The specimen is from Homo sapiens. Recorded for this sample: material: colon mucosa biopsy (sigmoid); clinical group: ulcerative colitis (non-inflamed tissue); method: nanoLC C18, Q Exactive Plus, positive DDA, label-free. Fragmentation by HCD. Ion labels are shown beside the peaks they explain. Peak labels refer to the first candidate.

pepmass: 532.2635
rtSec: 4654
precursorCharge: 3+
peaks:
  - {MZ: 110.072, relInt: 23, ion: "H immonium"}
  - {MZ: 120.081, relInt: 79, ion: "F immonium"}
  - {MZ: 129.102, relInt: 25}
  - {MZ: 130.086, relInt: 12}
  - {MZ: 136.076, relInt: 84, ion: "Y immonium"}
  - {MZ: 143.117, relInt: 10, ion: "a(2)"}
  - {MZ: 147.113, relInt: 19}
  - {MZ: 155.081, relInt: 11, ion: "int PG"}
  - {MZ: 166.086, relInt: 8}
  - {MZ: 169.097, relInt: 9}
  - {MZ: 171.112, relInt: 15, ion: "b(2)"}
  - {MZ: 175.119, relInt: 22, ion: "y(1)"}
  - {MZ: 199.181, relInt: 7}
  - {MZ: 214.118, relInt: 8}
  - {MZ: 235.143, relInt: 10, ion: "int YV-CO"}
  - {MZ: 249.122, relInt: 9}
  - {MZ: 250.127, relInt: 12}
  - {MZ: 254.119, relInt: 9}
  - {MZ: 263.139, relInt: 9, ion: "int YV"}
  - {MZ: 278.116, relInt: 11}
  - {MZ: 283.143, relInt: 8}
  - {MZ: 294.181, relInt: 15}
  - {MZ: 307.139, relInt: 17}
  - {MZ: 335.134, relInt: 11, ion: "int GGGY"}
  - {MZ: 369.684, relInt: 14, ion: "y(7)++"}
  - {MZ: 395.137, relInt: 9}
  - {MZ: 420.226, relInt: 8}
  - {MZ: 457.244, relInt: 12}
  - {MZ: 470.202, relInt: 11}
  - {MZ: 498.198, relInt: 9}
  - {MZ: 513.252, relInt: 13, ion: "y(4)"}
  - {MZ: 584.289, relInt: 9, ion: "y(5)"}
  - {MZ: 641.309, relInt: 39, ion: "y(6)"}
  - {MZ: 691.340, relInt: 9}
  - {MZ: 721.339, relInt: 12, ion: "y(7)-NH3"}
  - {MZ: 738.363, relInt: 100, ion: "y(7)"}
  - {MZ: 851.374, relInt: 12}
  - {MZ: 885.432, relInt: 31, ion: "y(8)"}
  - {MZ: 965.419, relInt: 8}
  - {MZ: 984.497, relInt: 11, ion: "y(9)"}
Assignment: LGGGYYVFPGASHNR (prob. 0.99)
Elemental formula: C73H103N21O20
Calculated monoisotopic mass: 1593.7688 Da
Matched intensity: 67%
Bonds covered: 8 of 14
Protein: Deoxynucleoside triphosphate triphosphohydrolase SAMHD1 (SAMHD1, Q9Y3Z3)
Measured neutral mass: 1593.769 Da